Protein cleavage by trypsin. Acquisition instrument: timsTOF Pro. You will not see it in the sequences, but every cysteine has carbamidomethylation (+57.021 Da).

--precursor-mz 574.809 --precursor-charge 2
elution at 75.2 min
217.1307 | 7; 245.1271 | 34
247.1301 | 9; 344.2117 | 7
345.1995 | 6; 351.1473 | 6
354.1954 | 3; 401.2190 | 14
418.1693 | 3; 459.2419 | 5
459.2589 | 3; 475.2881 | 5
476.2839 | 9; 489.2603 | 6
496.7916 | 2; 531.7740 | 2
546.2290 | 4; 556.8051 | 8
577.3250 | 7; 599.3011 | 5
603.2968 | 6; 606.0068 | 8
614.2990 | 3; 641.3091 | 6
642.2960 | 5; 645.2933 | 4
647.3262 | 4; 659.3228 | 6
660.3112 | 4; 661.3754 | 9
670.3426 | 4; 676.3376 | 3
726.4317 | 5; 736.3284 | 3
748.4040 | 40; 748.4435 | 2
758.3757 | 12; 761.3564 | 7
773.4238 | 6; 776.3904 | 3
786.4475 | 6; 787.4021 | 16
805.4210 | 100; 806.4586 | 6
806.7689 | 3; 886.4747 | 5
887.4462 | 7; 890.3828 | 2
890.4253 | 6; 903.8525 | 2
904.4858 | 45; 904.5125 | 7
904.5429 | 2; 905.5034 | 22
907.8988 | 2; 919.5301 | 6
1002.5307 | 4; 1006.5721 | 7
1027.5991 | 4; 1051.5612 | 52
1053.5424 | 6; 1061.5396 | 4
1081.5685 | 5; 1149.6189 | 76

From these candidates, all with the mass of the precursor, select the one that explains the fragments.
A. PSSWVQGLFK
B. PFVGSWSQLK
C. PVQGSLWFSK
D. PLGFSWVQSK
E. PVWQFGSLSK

Answer: B

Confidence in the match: 99%
Annotation: y4 (475.29), y5 (661.38), y6 (748.40), y7 (805.42), y8 (904.49), y9 (1051.56), b2 (245.13), b4 (401.22), b7 (761.36), y7-H2O (787.40), y8-H2O (886.47), y8-NH3 (887.45), a2 (217.13), internal-GSWS (418.17)